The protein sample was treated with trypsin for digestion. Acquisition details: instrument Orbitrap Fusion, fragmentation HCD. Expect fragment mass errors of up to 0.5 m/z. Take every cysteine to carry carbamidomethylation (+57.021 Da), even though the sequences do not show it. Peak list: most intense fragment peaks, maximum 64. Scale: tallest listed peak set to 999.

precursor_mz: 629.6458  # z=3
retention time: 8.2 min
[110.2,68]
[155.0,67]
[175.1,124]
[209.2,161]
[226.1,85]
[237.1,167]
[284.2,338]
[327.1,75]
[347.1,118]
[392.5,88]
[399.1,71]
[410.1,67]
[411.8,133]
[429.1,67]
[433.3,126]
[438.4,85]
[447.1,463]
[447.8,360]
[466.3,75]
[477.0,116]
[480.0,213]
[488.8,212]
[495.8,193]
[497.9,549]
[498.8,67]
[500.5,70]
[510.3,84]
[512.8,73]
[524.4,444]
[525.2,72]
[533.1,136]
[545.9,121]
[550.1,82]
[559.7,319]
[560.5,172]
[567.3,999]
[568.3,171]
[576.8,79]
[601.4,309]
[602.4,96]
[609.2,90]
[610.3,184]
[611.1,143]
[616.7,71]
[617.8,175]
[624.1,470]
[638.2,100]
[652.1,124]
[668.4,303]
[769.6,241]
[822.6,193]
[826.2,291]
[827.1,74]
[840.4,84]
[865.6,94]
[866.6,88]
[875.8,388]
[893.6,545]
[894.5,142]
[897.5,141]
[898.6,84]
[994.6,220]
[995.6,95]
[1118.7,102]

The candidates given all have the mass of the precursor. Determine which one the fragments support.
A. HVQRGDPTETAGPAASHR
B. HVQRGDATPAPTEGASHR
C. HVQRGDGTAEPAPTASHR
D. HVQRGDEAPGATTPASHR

D. Count the b and y ions that match: 9 for A, 9 for B, 8 for C and 24 for D.

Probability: 99%
Peak identities:
* 175.1 = y1
* 567.3 = y5
* 284.2 = y5++
* 668.4 = y6
* 769.6 = y7
* 840.4 = y8
* 897.5 = y9
* 994.6 = y10
* 497.9 = y10++
* 826.2 = y16++
* 875.8 = y17++
* 237.1 = b2
* 822.6 = b7
* 411.8 = b7++
* 893.6 = b8
* 495.8 = b9++
* 524.4 = b10++
* 1118.7 = b11
* 559.7 = b11++
* 610.3 = b12++
* 601.4 = b12-H2O++
* 652.1 = b13-H2O++
* 209.2 = a2
* 865.6 = a8
* 624.1 = parent-H2O+++
* 568.3 = y5 isotope
* 894.5 = b8 isotope
* 898.6 = y9 isotope
* 995.6 = y10 isotope